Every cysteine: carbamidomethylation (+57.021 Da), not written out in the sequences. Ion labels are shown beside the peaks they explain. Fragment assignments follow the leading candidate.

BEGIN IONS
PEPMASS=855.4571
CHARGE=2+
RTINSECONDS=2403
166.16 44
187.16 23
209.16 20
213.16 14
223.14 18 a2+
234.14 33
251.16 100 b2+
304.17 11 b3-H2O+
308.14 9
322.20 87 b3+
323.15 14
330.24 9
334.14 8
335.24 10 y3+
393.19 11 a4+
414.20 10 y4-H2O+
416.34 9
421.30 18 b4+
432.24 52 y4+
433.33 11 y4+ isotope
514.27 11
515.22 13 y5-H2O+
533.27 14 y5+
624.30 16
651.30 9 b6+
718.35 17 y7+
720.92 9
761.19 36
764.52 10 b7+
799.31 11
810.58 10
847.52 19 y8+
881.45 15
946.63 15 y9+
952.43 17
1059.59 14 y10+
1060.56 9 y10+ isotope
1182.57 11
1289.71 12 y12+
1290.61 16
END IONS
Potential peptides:
1. IHAVTELVEGQTPSTK (99%)
Mods: none
Formula: C74H124N20O26
Explained intensity: 58%
Protein: Large ribosomal subunit protein uL4 (rplD, A0QSD2)
Neutral mass: 1708.900 Da

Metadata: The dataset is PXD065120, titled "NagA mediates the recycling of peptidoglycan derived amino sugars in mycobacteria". This one is from Mycolicibacterium smegmatis. The sample was digested using trypsin. Spectra from Orbitrap Fusion. Fragment m/z values are accurate only to about 0.5.